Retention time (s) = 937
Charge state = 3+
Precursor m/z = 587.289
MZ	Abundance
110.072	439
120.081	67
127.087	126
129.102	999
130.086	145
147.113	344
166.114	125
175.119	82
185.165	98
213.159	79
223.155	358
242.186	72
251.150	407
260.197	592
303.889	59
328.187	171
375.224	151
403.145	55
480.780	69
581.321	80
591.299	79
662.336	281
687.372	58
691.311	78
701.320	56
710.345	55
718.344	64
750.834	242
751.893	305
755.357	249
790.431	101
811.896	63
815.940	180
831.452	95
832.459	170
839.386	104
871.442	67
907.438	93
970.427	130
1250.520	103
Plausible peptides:
1. HLKSEDEMKASEDLK (prob. 99%)
Chemical formula: C73H122N20O28S
Monoisotopic mass: 1758.8458 Da
Bonds covered: 11 of 14
Organism: Homo sapiens
Measured neutral mass: 1758.845 Da
Labelled peaks: 147.113 is y1, 260.197 is y2, 375.224 is y3, 591.299 is y5, 662.336 is y6, 790.431 is y7, 691.311 is y12++, 755.357 is y13++, 811.896 is y14++, 251.150 is b2, 710.345 is b6, 839.386 is b7, 970.427 is b8, 750.834 is b13++, 129.102 is y1-H2O, 130.086 is y1-NH3, 242.186 is y2-H2O, 223.155 is a2, 403.145 is internal-ASED, 110.072 is immonium H

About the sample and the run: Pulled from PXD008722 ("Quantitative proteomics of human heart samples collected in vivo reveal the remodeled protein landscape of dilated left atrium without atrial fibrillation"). Species: Homo sapiens. Proteins were cut into peptides with trypsin. Peptides were fragmented with HCD and the spectra were recorded on Q Exactive.